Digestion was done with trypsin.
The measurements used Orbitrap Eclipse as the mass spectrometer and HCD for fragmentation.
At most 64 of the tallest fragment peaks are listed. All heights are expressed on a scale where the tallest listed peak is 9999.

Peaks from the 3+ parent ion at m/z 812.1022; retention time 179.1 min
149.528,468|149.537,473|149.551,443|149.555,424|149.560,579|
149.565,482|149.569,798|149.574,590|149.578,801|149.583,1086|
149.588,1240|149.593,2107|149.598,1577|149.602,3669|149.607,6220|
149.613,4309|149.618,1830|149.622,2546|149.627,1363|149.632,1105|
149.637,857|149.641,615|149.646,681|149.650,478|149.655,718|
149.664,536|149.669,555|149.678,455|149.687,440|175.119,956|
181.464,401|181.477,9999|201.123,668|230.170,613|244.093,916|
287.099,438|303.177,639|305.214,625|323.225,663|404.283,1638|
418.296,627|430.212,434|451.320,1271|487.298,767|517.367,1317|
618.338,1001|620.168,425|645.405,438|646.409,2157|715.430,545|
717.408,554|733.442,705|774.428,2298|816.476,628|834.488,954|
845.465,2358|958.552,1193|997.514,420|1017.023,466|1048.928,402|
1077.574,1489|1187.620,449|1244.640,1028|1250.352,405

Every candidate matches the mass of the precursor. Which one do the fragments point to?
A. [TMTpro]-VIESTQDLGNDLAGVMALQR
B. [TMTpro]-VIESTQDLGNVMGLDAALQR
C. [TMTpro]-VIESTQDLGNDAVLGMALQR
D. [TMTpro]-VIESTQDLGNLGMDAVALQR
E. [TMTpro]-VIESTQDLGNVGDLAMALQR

Best fit: A

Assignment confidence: 99%
Interpreted peaks:
y8: 845.465
y7: 774.428
b3: 646.409
b1: 404.283
b7: 1077.574
b2: 517.367
y9: 958.552
y12: 1244.640
y5: 618.338
y1: 175.119
b5: 834.488
y4: 487.298
b4: 733.442
y2: 303.177
b5-18: 816.476
tag ion: 305.214
y6: 717.408
b4-18: 715.430
y11: 1187.620
internal GND: 287.099